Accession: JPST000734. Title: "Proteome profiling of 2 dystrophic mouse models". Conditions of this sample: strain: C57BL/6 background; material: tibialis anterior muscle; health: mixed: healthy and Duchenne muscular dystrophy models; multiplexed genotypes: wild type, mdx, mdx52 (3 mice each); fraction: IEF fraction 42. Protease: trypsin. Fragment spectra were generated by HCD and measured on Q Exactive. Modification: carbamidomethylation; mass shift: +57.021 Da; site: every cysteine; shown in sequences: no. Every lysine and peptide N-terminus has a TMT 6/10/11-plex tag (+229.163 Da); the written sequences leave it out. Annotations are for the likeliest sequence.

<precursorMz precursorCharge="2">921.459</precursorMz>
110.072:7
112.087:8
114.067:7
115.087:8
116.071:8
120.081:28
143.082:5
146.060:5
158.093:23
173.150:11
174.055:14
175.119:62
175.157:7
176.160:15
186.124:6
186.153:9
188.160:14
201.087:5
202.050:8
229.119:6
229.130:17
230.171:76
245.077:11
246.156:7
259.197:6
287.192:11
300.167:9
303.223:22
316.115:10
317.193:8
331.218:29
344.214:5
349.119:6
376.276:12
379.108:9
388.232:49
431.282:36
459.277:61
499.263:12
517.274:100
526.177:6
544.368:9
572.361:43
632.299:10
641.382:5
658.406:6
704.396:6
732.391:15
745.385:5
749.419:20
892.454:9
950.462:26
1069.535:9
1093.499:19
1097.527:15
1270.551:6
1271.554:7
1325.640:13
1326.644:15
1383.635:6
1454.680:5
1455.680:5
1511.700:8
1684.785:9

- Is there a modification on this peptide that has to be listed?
  Yes. Modification entry: dioxidation on W6.

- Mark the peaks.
  175.119 → y1 +R
246.156 → y2 +A
317.193 → y3 +A
517.274 → y5 +EA
632.299 → y6 +D
745.385 → y7 +L
892.454 → y8 +F
1270.551 → y10 +CW(+31.99)
1383.635 → y11 +L
1511.700 → y13 +GA
331.218 → b1 +T
459.277 → b3 +GA
572.361 → b4 +L
732.391 → b5 +C
950.462 → b6 +W(+31.99)
1097.527 → b7 +F
1325.640 → b9 +LD
1454.680 → b10 +E
158.093 → y1-NH3
229.130 → y2-NH3
300.167 → y3-NH3
499.263 → y5-H2O
1093.499 → y9-NH3
303.223 → a1
431.282 → a3
544.368 → a4
704.396 → a5
1069.535 → a7
115.087 → int. AA-CO
143.082 → int. AA
201.087 → int. EA
229.119 → int. LD
245.077 → int. DE
316.115 → int. DEA
379.108 → int. CW(+31.99)
526.177 → int. CW(+31.99)F
112.087 → immonium R-NH3
120.081 → immonium F
230.171 → cleaved tag
1271.554 → y10+i
1326.644 → b9+i
1455.680 → b10+i

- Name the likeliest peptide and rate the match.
  TGALCW(+31.99)FLDEAAAR
Confidence: probable, 90%